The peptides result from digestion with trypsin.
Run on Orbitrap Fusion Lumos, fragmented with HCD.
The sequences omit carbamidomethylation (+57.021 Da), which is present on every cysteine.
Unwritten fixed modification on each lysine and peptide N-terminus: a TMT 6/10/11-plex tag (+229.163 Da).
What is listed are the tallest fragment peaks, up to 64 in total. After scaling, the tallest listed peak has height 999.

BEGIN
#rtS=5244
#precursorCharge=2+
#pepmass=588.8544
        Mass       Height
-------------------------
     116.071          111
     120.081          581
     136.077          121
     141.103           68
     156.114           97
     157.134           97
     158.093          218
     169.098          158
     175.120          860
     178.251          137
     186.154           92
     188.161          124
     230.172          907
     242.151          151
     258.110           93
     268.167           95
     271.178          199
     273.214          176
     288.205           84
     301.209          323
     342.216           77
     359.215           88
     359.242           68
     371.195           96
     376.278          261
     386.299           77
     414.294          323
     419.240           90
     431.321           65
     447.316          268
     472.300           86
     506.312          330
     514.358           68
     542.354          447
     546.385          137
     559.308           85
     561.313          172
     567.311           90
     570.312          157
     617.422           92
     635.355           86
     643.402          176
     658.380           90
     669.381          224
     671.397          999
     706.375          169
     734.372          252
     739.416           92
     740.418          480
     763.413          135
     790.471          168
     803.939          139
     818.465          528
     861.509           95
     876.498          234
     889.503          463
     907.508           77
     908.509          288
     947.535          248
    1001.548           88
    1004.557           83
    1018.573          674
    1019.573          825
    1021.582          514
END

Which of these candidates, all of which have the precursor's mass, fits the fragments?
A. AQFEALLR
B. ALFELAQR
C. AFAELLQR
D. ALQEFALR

D. Matching the b and y ions to the spectrum gives 5 for A, 5 for B, 4 for C and 13 for D.

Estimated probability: 99%
Assigned peaks: 120.081 imm F, 158.093 y1-NH3, 175.120 y1, 230.172 whole tag, 242.151 LQ internal, 258.110 QE internal, 271.178 y2-NH3, 273.214 a1, 288.205 y2, 301.209 b1, 342.216 y3-NH3, 359.242 y3, 371.195 LQE internal, 386.299 a2, 414.294 b2, 506.312 y4, 514.358 a3, 542.354 b3, 635.355 y5, 643.402 a4, 671.397 b4, 763.413 y6, 790.471 a5, 818.465 b5, 861.509 a6, 876.498 y7, 889.503 b6